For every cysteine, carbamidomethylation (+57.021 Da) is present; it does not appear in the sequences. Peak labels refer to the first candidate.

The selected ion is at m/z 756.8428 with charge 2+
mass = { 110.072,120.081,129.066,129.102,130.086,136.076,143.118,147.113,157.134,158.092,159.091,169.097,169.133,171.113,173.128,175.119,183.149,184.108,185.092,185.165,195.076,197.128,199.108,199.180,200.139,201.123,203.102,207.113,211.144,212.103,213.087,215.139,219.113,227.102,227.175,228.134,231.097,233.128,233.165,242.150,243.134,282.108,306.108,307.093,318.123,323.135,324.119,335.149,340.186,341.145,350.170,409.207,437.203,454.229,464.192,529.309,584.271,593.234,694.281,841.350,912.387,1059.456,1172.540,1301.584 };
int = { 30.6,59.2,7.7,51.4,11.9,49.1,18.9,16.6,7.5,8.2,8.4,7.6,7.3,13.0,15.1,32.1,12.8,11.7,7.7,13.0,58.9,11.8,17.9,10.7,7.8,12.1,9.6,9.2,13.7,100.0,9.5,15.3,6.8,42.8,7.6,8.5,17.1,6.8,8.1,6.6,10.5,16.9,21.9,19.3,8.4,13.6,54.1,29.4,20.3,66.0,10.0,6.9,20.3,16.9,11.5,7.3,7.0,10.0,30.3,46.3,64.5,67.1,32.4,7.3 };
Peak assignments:
| m/z | ion |
|---|---|
| 120.081 | imm(F) |
| 158.092 | y1-NH3 |
| 175.119 | y1 |
| 184.108 | a2 |
| 195.076 | b2-NH3 |
| 199.108 | internal PE-CO |
| 203.102 | internal TE-CO |
| 212.103 | b2 |
| 213.087 | internal TE-H2O |
| 215.139 | internal EL-CO |
| 219.113 | internal FA |
| 227.102 | internal PE |
| 231.097 | internal TE |
| 243.134 | internal EL |
| 318.123 | y2-NH3 |
| 323.135 | b3-H2O |
| 324.119 | b3-NH3 |
| 335.149 | y2 |
| 340.186 | internal PEL |
| 341.145 | b3 |
| 437.203 | b4-NH3 |
| 454.229 | b4 |
| 464.192 | y3 |
| 584.271 | b5-NH3 |
| 593.234 | y4 |
| 694.281 | y5 |
| 841.350 | y6 |
| 912.387 | y7 |
| 1059.456 | y8 |
| 1172.540 | y9 |
| 1301.584 | y10 |
Suggested sequence: NPELFAFTEECR (very strong)
PTMs: only the fixed ones
Formula: C66H97N17O22S
Calculated monoisotopic mass: 1511.6715 Da
Precursor mass error: -0.3 ppm
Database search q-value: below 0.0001
Order taken from the database: N1-P2

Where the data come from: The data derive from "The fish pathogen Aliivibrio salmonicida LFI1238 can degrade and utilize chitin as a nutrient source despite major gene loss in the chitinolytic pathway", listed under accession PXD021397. The analysed material came from Aliivibrio salmonicida LFI1238. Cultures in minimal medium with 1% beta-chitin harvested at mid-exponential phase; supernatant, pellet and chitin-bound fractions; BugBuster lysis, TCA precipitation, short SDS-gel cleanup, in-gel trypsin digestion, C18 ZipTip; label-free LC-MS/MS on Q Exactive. The sample: strain: LFI1238; medium: minimal medium with 1% beta-chitin as sole carbon source; time: mid-exponential phase. Digestion: trypsin. The spectra come from Q Exactive, and fragmentation was by HCD.